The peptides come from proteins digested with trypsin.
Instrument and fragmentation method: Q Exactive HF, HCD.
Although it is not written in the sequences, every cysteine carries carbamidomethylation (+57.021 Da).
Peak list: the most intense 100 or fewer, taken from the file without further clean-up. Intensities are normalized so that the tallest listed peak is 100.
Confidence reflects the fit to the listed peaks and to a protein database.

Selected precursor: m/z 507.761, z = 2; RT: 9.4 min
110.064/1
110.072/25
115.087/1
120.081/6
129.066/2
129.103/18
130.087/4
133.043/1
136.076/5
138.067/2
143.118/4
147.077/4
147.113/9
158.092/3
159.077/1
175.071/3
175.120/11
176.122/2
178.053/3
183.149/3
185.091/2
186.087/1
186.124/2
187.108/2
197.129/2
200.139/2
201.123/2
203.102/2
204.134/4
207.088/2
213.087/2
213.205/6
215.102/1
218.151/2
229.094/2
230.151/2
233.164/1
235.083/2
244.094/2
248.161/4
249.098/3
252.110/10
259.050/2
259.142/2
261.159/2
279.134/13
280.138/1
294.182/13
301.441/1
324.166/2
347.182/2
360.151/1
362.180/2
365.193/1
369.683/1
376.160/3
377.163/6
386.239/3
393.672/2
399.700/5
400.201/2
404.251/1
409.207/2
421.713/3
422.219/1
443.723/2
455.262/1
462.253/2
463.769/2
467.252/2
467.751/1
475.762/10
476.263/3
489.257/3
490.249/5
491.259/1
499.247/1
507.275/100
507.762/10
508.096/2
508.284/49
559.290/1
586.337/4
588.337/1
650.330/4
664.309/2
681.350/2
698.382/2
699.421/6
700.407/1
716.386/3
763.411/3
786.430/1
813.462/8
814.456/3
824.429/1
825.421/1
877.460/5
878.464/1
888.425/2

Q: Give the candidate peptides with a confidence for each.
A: HNIGM[+15.9949]GITR
ID confidence: secure

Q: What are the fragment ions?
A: 110.072 -> imm(H), 158.092 -> y1-17, 175.120 -> y1, 176.122 -> y1 13C, 203.102 -> b4-17^2, 235.083 -> b2-17, 252.110 -> b2, 259.142 -> y2-17, 347.182 -> b3-18, 365.193 -> b3, 475.762 -> precursor-64^2, 476.263 -> precursor-64^2 13C, 499.247 -> precursor-17^2, 507.762 -> precursor^2, 586.337 -> y6-64, 650.330 -> y6, 699.421 -> y7-64, 763.411 -> y7, 813.462 -> y8-64, 877.460 -> y8, 878.464 -> y8 13C

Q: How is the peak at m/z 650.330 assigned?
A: The ion observed at m/z 650.330 is y6. It represents the last 6 residues (GMGITR), charge 1+.

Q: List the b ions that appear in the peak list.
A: b2 and b3.

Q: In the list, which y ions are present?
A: y1, y6, y7 and y8.

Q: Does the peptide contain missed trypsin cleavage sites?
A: There are none.